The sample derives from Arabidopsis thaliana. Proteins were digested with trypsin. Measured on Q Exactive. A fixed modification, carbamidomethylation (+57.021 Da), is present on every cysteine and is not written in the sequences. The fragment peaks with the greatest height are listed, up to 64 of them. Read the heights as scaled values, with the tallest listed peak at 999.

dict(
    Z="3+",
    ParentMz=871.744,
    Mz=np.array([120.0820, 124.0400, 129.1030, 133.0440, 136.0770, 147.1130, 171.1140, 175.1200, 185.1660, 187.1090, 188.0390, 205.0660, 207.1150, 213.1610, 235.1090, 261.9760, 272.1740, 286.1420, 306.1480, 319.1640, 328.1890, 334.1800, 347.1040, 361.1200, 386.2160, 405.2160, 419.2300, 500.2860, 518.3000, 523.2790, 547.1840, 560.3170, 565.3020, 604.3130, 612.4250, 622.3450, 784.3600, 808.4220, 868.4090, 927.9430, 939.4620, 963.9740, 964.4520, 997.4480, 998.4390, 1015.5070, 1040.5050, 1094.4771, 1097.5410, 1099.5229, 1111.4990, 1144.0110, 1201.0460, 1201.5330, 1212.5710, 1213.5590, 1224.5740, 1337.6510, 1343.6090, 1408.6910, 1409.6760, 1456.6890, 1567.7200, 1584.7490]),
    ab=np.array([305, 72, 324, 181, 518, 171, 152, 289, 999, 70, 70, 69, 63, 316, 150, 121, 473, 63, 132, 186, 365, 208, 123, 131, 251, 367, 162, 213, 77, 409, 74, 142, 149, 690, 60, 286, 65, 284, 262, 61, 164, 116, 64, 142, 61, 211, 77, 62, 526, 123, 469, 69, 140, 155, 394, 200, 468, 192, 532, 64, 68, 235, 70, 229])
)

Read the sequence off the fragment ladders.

From precursor m/z 871.744 and charge 3+, the neutral mass comes to 2612.210 Da.

We read the y series from the C-terminus, starting from water plus a proton (19.018):
y1 175.1200: +156.1022 = R
y2 272.1740: +97.0540 = P
y3 386.2160: +114.0420 = N
y4 523.2790: +137.0630 = H
y5 622.3450: +99.0660 = V
y6 808.4220: +186.0770 = W
y7 939.4620: +131.0400 = M
y8 1040.5050: +101.0430 = T
y9 1097.5410: +57.0360 = G
y10 1212.5710: +115.0300 = D
y11 1343.6090: +131.0380 = M
y12 1456.6890: +113.0800 = L/I
y13 1584.7490: +128.0600 = Q
From the last y ion to the intact peptide (MH+): 1028.47 = a gap, not read here

b ladder from the N-terminus, baseline proton = 1.007:
b2 213.1610: +212.1537 = possibly L/I + V
b3 328.1890: +115.0280 = D

b 328.1890 plus y 1584.7490 differs from the neutral mass plus two protons by 701.29 = a gap, not read here

Partial sequence: (212.1537 Da)D(701.29 Da)QLMDGTMWVHNPR. L = Leu or Ile.

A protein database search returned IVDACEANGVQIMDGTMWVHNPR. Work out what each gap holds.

Gap 212.1537 -> IV (212.152)
Gap 701.29 -> AC(cam)EANGV (701.280)
The whole peptide comes to 2612.193 Da, against 2612.210 measured.

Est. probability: 99%
Assignments: 175.1200 -> y1 +R, 272.1740 -> y2 +P, 386.2160 -> y3 +N, 523.2790 -> y4 +H, 622.3450 -> y5 +V, 808.4220 -> y6 +W, 939.4620 -> y7 +M, 1040.5050 -> y8 +T, 1097.5410 -> y9 +G, 1212.5710 -> y10 +D, 1343.6090 -> y11 +M, 1456.6890 -> y12 +I, 1584.7490 -> y13 +Q, 927.9430 -> y16^2 +NGV, 1201.0460 -> y21^2, 213.1610 -> b2 +IV, 328.1890 -> b3 +D, 1567.7200 -> y13-17, 784.3600 -> y13-17^2, 185.1660 -> a2, 286.1420 -> internal-VDA, 347.1040 -> internal-DAC, 361.1200 -> internal-ACE, 133.0440 -> C(cam) immonium